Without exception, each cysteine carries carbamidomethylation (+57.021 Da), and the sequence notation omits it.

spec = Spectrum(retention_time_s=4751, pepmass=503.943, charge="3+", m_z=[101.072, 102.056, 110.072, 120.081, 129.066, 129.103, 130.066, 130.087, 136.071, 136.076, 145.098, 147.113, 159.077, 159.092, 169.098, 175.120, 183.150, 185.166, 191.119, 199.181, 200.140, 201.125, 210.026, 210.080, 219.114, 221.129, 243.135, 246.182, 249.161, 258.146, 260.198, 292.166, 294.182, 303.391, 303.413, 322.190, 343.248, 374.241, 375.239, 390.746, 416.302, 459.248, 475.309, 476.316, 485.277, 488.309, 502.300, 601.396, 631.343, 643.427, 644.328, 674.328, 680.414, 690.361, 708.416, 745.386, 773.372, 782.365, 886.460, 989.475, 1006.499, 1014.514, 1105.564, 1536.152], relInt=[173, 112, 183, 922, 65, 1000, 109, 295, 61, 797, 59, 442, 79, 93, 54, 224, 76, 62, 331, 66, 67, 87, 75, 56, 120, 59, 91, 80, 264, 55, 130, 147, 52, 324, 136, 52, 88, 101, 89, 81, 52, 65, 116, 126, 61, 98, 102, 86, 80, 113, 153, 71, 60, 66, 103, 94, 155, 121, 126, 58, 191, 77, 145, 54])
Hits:
1. LYKVFNNEQNLK 0.99
Intensity explained: 52%
Bonds covered: 8 of 11
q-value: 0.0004
Protein match: 4-aminobutyrate--2-oxoglutarate transaminase (CG7433-RB, V5RLG1)
Protein positions: 100-111
Taxon: Drosophila melanogaster
Neutral mass: 1508.807 Da
Fragment assignments:
m/z 129.103: y1-H2O+
m/z 120.081: immonium F
m/z 136.076: immonium Y
m/z 147.113: y1+
m/z 130.087: y1-NH3+
m/z 249.161: a2+
m/z 1006.499: y8+
m/z 101.072: immonium Q
m/z 1105.564: y9+
m/z 260.198: y2+
m/z 102.056: immonium E
m/z 502.300: y4+
m/z 374.241: y3+
m/z 745.386: y6+
m/z 375.239: internal KVF
m/z 631.343: y5+
m/z 485.277: y4-NH3+
m/z 989.475: y8-NH3+

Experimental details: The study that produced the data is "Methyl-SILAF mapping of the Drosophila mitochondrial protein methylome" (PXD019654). This one is from Drosophila melanogaster. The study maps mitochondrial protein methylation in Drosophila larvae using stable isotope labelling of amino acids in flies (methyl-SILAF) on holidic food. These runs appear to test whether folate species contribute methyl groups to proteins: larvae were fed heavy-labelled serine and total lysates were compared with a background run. Protein digestion was performed with trypsin. How were the ions fragmented? By HCD.